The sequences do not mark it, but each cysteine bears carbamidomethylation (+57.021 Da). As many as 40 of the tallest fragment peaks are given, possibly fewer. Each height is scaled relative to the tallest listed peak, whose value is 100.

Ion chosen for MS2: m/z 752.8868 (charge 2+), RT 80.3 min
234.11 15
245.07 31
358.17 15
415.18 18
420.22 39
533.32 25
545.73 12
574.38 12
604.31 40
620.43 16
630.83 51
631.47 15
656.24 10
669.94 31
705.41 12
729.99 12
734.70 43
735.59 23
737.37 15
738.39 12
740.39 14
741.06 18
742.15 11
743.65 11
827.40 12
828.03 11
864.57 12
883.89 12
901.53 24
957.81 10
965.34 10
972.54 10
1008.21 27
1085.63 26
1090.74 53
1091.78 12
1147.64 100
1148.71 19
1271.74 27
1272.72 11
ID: DELGPELFALWSK - 0.99
Calculated monoisotopic mass: 1503.7609 Da
Precursor mass error: -1.3 ppm
Intensity explained: 63%
Protein match: Uncharacterized protein (Tb09.211.2430, Q38DR3)
Protein positions: 265-277
Fragment assignments: y2 at 234.11; b2 at 245.07; b3 at 358.17; b4 at 415.18; y3 at 420.22; y4 at 533.32; y9 2+ at 545.73; y10 2+ at 574.38; y5 at 604.31; y11 2+ at 630.83; y7 at 864.57; b8 at 901.53; b9 at 972.54; b10 at 1085.63; y9 at 1090.74; y9 M+1 at 1091.78; y10 at 1147.64; y10 M+1 at 1148.71; b11 at 1271.74; b11 M+1 at 1272.72

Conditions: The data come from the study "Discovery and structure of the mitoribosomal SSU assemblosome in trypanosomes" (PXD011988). The sample comes from Trypanosoma brucei brucei TREU927. Proteolysis: trypsin. The mass spectrometer was LTQ Orbitrap Elite. Fragment tolerance: 0.5 m/z.